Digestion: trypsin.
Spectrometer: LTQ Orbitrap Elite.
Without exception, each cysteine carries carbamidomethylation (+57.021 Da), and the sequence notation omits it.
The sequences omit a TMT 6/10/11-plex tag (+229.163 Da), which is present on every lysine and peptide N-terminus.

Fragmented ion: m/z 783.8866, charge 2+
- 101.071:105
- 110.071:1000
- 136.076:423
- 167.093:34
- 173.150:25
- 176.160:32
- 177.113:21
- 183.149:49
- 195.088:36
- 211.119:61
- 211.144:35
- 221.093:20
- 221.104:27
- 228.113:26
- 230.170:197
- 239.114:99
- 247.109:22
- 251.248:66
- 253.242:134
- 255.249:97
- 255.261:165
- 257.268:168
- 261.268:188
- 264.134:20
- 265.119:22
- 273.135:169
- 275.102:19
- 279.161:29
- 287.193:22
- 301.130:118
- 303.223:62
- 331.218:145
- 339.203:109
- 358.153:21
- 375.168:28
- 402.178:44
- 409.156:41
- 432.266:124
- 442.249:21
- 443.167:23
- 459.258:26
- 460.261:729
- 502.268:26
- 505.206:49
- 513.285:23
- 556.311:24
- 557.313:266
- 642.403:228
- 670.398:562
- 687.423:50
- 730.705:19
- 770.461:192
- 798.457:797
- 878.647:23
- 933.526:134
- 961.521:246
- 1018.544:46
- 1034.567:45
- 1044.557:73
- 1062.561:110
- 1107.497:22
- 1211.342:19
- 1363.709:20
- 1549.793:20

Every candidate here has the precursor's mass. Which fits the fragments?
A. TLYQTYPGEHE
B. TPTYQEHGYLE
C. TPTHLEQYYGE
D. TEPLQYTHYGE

It is D, TEPLQYTHYGE. b and y ions with a match: 1 for A, 1 for B, 1 for C and 8 for D.

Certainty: very strong
Ion assignments:
Imm-Q: 101.071
Imm-H: 110.071
Imm-Y: 136.076
internal PL-CO: 183.149
internal TH-CO: 211.119
internal PL: 211.144
internal YG: 221.093
internal TH-H2O: 221.104
intact tag: 230.170
internal TH: 239.114
internal YT-H2O: 247.109
internal YT: 265.119
internal HY-CO: 273.135
internal HY: 301.130
a1: 303.223
b1: 331.218
internal PLQ: 339.203
internal HYG: 358.153
internal YTH: 402.178
a2: 432.266
b2-H2O: 442.249
b2: 460.261
internal PLQY: 502.268
y4: 505.206
b3: 557.313
a4: 642.403
b4: 670.398
a5: 770.461
b5: 798.457
a6: 933.526
b6: 961.521
a7: 1034.567
b7-H2O: 1044.557
b7: 1062.561